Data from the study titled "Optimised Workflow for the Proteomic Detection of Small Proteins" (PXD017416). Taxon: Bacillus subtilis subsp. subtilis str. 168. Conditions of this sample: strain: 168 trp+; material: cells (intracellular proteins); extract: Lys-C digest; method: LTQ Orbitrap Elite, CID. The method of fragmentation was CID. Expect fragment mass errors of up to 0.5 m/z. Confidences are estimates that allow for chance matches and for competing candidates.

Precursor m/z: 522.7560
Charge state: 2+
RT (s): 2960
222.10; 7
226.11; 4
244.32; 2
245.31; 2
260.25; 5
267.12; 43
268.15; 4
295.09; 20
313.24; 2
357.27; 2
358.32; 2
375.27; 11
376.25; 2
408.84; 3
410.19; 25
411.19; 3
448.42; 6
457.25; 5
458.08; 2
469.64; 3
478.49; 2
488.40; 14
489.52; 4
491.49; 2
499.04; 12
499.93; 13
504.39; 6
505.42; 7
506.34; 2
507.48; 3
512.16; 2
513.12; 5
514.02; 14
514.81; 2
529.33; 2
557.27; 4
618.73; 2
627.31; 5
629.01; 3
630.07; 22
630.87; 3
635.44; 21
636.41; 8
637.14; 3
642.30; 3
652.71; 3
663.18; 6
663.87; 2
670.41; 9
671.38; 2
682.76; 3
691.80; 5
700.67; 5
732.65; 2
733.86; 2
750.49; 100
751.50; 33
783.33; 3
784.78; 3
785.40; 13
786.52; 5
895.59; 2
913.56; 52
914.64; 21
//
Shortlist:
1. MYDFLDKL (very high, 99%)
Modifications: none | Calculated mass: 1043.4998 Da | Mass error: -2.2 ppm | Bond coverage: 6 of 7 | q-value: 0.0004 | Protein: Large ribosomal subunit protein uL5 (rplE, P12877) | Residues: 96-103 | Taxon: Bacillus subtilis | Residues the ladder does not order: K7-L8
Fragment annotation: 260.25 y2+, 375.27 y3+, 488.40 y4+, 635.44 y5+, 750.49 y6+, 913.56 y7+, 295.09 b2+, 410.19 b3+, 557.27 b4+, 670.41 b5+, 785.40 b6+, 357.27 y3-H2O+, 358.32 y3-NH3+, 267.12 a2+, 514.02 parent-H2O++, 376.25 y3+ 13C, 411.19 b3+ 13C, 489.52 y4+ 13C, 636.41 y5+ 13C, 671.38 b5+ 13C, 751.50 y6+ 13C, 786.52 b6+ 13C, 914.64 y7+ 13C